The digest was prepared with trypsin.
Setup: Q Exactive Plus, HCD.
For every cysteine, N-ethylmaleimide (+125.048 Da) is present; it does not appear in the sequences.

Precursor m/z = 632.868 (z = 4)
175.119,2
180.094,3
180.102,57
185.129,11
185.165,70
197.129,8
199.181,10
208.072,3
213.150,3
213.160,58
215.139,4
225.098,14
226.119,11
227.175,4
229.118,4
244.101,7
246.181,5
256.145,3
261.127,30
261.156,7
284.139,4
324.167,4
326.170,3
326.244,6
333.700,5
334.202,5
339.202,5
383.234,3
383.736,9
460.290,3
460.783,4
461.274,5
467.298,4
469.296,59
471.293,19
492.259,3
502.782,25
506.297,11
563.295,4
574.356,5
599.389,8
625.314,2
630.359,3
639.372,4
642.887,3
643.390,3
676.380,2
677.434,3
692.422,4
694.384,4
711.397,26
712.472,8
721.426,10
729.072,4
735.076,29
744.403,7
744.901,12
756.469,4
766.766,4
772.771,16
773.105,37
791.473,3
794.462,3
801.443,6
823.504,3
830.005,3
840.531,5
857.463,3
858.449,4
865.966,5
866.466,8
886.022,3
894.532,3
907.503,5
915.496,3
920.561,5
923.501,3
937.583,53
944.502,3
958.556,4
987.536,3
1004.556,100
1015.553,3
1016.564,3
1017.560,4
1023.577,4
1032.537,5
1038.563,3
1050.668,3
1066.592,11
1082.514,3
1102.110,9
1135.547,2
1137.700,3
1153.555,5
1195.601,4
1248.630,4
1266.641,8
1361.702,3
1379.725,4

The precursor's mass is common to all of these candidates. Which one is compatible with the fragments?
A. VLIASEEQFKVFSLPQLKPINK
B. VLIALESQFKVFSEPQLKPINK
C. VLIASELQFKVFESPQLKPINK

Candidate A.

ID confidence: very high
Matched peaks: internal IA (185.129) | a2 (185.165) | internal LI-CO (199.181) | b2 (213.160) | internal PQ (226.119) | internal LI (227.175) | y2 (261.156) | b3 (326.244) | internal LPQ (339.202) | y8-NH3^2 (460.783) | internal PQLK (467.298) | y8^2 (469.296) | y4 (471.293) | y5 (599.389) | y16^3 (639.372) | y11^2 (642.887) | y11^2 iso1 (643.390) | internal PQLKPI (677.434) | y12^2 (692.422) | y18^3 (711.397) | y6 (712.472) | y19^3 (735.076) | y13^2 (756.469) | y20^3 (772.771) | y20^3 iso1 (773.105) | y7-NH3 (823.504) | y14^2 (830.005) | y7 (840.531) | y8-NH3 (920.561) | y8 (937.583) | y16^2 (958.556) | y9 (1050.668) | y18^2 (1066.592) | y19^2 (1102.110) | y10 (1137.700)
Apparently also in the isolation window: LM[Oxidation]PWFLSNLK (2+, m/z 632.84): b2 (261.127) | y4 (461.274) | y5 (574.356) | y6 (721.426) | y7 (907.503) | y8 (1004.556)